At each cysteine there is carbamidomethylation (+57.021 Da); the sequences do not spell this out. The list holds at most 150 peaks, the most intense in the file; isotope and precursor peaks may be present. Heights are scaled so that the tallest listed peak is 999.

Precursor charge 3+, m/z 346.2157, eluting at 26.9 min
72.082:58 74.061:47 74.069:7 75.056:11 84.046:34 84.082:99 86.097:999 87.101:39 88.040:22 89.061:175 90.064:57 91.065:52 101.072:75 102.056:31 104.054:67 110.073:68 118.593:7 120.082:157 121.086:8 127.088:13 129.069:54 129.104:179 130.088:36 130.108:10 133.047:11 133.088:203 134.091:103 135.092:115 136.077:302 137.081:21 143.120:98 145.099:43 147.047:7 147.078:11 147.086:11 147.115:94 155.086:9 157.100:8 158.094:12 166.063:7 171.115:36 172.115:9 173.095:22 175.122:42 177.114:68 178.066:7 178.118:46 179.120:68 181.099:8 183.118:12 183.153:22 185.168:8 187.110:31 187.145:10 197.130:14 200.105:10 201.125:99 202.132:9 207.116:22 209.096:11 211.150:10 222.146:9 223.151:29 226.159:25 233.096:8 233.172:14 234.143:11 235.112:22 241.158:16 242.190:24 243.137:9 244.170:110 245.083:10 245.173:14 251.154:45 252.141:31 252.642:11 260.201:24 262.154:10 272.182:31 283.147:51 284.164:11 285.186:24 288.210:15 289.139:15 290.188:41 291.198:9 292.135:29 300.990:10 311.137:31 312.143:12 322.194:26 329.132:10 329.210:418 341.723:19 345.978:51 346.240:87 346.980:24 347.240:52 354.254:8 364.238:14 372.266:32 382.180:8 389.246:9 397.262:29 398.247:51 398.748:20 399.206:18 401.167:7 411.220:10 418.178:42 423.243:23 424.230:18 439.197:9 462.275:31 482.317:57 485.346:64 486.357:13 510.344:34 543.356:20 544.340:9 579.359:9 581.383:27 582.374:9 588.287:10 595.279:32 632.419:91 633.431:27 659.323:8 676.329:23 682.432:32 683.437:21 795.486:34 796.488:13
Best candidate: IGAYFLKPK
Certainty: very high
Other candidates: none found
Theoretical neutral mass: 1035.6117 Da
Protein's organism: Homo sapiens
Measured neutral mass: 1035.625 Da
Peptide ends: one end was not made by the enzyme
Peak annotations:
| m/z | ion |
|---|---|
| 86.097 | L/I immonium |
| 136.077 | Y immonium |
| 129.104 | y1-H2O |
| 120.082 | F immonium |
| 244.170 | y2 |
| 84.082 | K-NH3 immonium |
| 143.120 | a2 |
| 147.115 | y1 |
| 632.419 | y5 |
| 101.072 | internal GA-CO |
| 485.346 | y4 |
| 129.069 | internal GA |
| 398.247 | y6^2 |
| 74.061 | y1^2 |
| 87.101 | L/I immonium+i |
| 130.088 | y1-NH3 |
| 171.115 | b2 |
| 795.486 | y6 |
| 372.266 | y3 |
| 462.275 | y8^2 |
| 292.135 | internal GAY |
| 226.159 | y2-H2O |
| 242.190 | internal LK |
| 207.116 | internal AY-CO |
| 235.112 | internal AY |
| 137.081 | Y immonium+i |
| 398.748 | y6^2+i |
| 424.230 | internal YFL |
| 245.173 | y2+i |
| 796.488 | y6+i |
| 130.108 | y1-H2O+i |
| 354.254 | y3-H2O |
| 121.086 | F immonium+i |
| 382.180 | internal AYF |

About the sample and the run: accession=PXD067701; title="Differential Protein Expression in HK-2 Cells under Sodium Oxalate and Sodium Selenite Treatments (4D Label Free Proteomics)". Taxon: Homo sapiens. Sample conditions: strain: HK-2; material: cells. The protein sample was treated with trypsin for digestion. Instrument and fragmentation method: Q Exactive, HCD.